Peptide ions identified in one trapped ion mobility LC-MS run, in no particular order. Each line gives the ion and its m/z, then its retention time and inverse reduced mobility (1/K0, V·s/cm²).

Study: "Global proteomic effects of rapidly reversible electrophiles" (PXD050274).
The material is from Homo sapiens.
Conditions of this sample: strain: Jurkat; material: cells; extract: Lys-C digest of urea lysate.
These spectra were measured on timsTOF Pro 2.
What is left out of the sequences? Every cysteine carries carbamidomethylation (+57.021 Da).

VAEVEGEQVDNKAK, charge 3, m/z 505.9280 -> 1/K0 0.788, RT 16.7 min
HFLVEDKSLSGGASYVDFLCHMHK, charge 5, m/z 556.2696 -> 1/K0 0.824, RT 36.3 min
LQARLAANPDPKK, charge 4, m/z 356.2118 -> 1/K0 0.714, RT 17.7 min
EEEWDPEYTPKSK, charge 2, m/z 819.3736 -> 1/K0 1.020, RT 24.7 min
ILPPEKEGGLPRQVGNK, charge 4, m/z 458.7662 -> 1/K0 0.793, RT 22.2 min
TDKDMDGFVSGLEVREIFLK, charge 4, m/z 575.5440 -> 1/K0 0.865, RT 42.1 min
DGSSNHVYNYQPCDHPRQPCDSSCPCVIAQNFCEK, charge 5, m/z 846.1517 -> 1/K0 1.027, RT 28.4 min
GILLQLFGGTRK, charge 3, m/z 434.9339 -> 1/K0 0.739, RT 39.4 min
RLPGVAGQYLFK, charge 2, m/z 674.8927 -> 1/K0 0.956, RT 33.1 min
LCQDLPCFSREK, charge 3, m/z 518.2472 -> 1/K0 0.773, RT 26.7 min
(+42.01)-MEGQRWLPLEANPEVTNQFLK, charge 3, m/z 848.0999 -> 1/K0 0.972, RT 46.7 min
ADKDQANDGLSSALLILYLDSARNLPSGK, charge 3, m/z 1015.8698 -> 1/K0 1.186, RT 47.7 min
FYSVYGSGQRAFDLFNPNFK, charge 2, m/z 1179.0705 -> 1/K0 1.261, RT 41.9 min
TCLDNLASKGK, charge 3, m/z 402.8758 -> 1/K0 0.715, RT 20.3 min
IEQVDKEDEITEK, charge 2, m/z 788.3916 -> 1/K0 0.990, RT 20.1 min
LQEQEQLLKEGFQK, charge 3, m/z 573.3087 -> 1/K0 0.824, RT 28.5 min
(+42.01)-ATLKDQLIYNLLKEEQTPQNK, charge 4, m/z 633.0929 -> 1/K0 0.821, RT 42.7 min
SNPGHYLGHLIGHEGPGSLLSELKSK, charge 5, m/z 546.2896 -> 1/K0 0.838, RT 34.0 min
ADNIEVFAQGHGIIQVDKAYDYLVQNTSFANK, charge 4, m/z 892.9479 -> 1/K0 1.063, RT 45.1 min
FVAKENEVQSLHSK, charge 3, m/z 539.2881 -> 1/K0 0.853, RT 19.0 min
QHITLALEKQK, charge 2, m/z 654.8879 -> 1/K0 0.963, RT 21.2 min
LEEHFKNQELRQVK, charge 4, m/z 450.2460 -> 1/K0 0.731, RT 19.3 min